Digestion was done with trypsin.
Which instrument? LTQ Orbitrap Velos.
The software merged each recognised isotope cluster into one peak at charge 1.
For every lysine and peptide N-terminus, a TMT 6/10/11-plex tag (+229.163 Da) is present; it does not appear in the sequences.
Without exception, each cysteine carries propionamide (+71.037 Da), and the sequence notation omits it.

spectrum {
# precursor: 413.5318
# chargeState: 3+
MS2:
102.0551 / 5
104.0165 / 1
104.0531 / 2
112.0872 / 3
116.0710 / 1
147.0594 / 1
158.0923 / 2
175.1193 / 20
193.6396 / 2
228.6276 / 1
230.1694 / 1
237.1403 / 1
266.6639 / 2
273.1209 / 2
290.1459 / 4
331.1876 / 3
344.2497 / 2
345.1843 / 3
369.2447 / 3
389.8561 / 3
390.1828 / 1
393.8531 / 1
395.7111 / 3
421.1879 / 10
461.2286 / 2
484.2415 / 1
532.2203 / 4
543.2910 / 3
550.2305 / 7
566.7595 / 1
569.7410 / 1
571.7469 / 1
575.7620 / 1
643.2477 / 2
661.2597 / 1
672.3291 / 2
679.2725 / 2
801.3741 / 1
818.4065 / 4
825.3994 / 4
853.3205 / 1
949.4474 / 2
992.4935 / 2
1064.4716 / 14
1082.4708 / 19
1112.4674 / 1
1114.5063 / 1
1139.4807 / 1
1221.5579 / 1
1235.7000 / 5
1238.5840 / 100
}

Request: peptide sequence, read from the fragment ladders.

Precursor m/z 413.5318, charge 3+, neutral mass 1237.574 Da.

y-ion ladder, read starting at the C-terminus, from H2O plus a proton (19.018):
y1 175.1193: +156.1015 = R
y2 290.1459: +115.0266 = D
y3 421.1879: +131.0420 = M
y4 550.2305: +129.0426 = E
y5 679.2725: +129.0420 = E
y6 853.3205: +174.0480 = C(+71.04)
From the last y ion to the whole peptide (MH+): 385.26 = R with the terminal +229.16

b ions: N-terminus first, starting mass one proton (1.007):
b ion 818.4065: +817.3992 = an unassigned stretch
b ion 949.4474: +131.0409 = M
b ion 1064.4716: +115.0242 = D
From the final b ion to the whole peptide (MH+ minus water): 156.10 = R

The sequence assigned to this spectrum is RCEEMDR, and its computed mass is 1237.575 Da.

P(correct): 0.99
Ion assignments: 1238.5840 prec | 175.1193 y1 | 1064.4716 b6 | 421.1879 y3 | 550.2305 y4 | 102.0551 Imm-E | 532.2203 y4-H2O | 818.4065 b4 | 290.1459 y2 | 543.2910 b2-NH3 | 112.0872 Imm-R-NH3 | 345.1843 b3(2+) | 193.6396 b1(2+) | 672.3291 b3-NH3 | 949.4474 b5 | 679.2725 y5 | 273.1209 y2-NH3 | 158.0923 y1-NH3 | 104.0531 Imm-M | 801.3741 b4-NH3 | 853.3205 y6 | 230.1694 cleaved tag | 661.2597 y5-H2O